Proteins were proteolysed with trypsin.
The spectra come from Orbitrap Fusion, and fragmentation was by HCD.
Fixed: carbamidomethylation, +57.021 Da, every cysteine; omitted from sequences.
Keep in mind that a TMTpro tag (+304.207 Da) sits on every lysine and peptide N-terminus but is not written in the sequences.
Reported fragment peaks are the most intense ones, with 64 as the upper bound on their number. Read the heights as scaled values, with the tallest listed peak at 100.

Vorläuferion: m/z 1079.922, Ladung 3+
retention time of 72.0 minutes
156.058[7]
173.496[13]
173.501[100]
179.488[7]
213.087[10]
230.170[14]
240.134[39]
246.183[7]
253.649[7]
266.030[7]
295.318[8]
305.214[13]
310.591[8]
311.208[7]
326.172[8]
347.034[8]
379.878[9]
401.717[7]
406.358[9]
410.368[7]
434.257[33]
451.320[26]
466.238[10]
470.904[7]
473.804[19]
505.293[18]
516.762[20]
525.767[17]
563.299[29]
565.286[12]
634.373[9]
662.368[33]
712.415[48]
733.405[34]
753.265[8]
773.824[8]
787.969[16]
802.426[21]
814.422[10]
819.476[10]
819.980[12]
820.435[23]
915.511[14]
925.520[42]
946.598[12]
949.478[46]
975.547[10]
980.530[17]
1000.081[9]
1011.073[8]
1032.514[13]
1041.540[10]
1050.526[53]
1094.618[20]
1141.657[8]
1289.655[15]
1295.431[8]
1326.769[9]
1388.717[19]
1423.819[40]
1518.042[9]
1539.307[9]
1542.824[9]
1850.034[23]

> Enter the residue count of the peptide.
Peptide length = 25 residues.

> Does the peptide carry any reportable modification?
Negative.

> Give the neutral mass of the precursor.
In daltons, 3236.744, from (m/z − 1.00728) × 3.

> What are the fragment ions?
ion	m/z
y1 +K	451.320
y5	946.598
y5++	473.804
y9	1326.769
y10 +P	1423.819
y10++	712.415
y12++ +IT	819.476
y14 +PD	1850.034
y14++	925.520
y18++	1094.618
b1 +E	434.257
b2 +E	563.299
b3 +V	662.368
b4 +A	733.405
b5 +S	820.435
b6 +E	949.478
b7 +T	1050.526
b10 +PAA	1289.655
b11 +V	1388.717
y7-NH3	1141.657
b5-H2O	802.426
b7-H2O	1032.514
a3	634.373
int(PD)	213.087
int(PAA)	240.134
int(PDI)	326.172
int(PDRP)	466.238
whole tag	305.214
y12++ isotope	819.980

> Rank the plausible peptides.
EEVASETPAAVPDITPPAPDRPIEK
ID confidence: 99%

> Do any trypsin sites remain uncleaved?
Zero missed sites.

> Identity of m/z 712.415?
For m/z 712.415, the assignment is y10++: the last 10 residues (PPAPDRPIEK), charge 2+.

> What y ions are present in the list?
y1, y5, y9, y10, y12, y14 and y18.